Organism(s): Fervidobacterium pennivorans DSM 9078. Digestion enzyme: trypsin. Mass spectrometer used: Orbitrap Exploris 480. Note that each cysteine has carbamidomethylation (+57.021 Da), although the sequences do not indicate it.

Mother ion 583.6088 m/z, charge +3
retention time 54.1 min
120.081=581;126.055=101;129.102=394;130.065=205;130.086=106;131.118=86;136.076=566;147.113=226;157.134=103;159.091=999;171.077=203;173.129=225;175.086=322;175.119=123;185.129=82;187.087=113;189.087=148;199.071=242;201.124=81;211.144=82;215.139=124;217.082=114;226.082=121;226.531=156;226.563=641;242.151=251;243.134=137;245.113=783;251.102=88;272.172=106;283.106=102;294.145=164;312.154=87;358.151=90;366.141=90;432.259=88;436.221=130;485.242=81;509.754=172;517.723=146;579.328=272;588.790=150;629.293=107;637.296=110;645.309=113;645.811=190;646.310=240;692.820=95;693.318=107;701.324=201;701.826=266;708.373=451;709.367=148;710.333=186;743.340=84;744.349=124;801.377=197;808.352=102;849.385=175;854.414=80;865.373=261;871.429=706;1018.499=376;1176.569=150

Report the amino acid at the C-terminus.
That is lysine (K).

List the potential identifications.
* ESIENGTFYEFREK	0.99

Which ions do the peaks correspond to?
  120.081 imm F
  129.102 y1-H2O
  130.086 y1-NH3
  136.076 imm Y
  147.113 y1
  173.129 int SI-CO
  189.087 a2
  199.071 b2-H2O
  201.124 int SI
  215.139 int IE-CO
  217.082 b2
  243.134 int IE
  312.154 b3-H2O
  432.259 y3
  436.221 y6^2
  509.754 y7^2
  579.328 y4
  588.790 y9^2
  637.296 y10-NH3^2
  645.811 y10^2
  646.310 y10^2+i
  701.324 y11-H2O^2
  701.826 y11-NH3^2
  708.373 y5
  710.333 y11^2
  801.377 y13-H2O^2
  854.414 y6-NH3
  871.429 y6
  1018.499 y7
  1176.569 y9

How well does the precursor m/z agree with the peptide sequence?
Theoretical m/z 583.6091; mass error -0.4 ppm.

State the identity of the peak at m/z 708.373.
m/z 708.373 corresponds to y5, i.e. the last 5 residues (EFREK), charge 1+.

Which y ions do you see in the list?
y1, y3, y4, y5, y6, y7, y9, y10 and y11.

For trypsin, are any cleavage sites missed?
Number missed: 1, directly after R12.